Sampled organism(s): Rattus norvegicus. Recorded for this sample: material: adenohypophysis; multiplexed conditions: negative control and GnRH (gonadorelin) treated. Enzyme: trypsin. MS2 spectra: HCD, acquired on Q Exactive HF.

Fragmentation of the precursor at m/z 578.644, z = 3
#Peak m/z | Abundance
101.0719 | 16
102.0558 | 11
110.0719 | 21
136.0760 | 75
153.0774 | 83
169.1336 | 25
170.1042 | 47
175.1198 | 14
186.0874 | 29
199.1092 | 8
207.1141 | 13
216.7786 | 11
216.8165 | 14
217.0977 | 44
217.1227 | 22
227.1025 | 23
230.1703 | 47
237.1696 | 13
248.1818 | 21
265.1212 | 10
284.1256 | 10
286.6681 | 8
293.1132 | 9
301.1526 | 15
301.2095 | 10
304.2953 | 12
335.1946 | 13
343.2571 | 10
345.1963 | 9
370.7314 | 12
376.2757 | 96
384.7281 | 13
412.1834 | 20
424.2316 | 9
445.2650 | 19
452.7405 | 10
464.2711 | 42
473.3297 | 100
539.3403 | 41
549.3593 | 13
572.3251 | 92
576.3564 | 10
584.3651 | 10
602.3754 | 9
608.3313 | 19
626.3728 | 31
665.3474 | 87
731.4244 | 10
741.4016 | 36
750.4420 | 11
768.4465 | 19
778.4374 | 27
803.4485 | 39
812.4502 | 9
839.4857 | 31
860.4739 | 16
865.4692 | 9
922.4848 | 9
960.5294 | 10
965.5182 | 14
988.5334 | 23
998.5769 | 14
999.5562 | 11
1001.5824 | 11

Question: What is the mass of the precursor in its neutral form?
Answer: With 1.00728 as the proton mass, (m/z − 1.00728) × 3 = 1732.910 Da.

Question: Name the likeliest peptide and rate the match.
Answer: (+229.16)-GSAYGLSGADSYK(+229.16) 99%

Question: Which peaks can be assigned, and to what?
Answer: 136.0760 imm. Y, 230.1703 whole tag, 376.2757 y1, 445.2650 b3, 539.3403 y2, 608.3313 b4, 626.3728 y3, 665.3474 b5, 741.4016 y4, 750.4420 a6, 778.4374 b6, 812.4502 y5, 865.4692 b7, 922.4848 b8
Apparently also in the isolation window: (+229.16)-DVQPVAYEEPK(+229.16), charge 3, m/z 578.32; its peaks: 473.3297 y2, 572.3251 b3, 602.3754 y3, 768.4465 b5, 839.4857 b6, 965.5182 y6